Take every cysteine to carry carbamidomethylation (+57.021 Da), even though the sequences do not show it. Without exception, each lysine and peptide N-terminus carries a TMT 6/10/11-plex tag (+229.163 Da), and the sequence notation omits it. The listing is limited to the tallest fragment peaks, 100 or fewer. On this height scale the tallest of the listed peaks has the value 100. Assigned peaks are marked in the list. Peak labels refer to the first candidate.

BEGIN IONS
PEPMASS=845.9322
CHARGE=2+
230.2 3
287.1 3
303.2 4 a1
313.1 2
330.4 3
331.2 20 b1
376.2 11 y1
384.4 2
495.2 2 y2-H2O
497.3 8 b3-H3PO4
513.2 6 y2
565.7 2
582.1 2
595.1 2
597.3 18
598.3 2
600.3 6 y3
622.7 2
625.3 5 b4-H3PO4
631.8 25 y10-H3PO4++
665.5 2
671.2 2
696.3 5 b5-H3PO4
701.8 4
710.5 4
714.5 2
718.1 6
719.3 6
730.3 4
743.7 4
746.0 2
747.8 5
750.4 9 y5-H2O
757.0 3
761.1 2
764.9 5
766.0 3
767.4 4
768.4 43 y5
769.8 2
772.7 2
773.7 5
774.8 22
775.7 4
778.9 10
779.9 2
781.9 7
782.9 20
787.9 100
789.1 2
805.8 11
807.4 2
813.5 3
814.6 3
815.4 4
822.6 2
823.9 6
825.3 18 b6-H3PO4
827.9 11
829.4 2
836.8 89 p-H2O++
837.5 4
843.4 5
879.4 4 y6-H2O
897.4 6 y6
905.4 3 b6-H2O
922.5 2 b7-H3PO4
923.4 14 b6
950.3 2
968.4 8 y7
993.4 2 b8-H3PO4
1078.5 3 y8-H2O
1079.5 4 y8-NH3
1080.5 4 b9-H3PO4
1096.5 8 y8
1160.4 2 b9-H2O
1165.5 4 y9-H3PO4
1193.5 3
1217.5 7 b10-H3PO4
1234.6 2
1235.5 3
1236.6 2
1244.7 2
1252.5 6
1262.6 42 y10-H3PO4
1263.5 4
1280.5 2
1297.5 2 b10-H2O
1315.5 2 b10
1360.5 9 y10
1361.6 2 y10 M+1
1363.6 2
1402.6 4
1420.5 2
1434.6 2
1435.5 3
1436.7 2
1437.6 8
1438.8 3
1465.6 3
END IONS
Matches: {"TPS(+79.97)QAEPASHK": "98%"}
Modifications: phosphorylation on S3 | Matched intensity: 49% | Backbone bonds with an ion: 8 of 10 | Measured neutral mass: 1689.850 Da | Order not shown by the fragments: P2-S3, P7-A8

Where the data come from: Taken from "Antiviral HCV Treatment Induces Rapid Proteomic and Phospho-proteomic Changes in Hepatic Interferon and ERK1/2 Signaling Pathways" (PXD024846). Source species: Homo sapiens. Recorded for this sample: material: liver biopsy; clinical group: chronic hepatitis C virus infection; treatment: before and after direct-acting antiviral therapy mixed in TMT plex. Spectra from Orbitrap Fusion. Fragment m/z values are accurate only to about 0.5.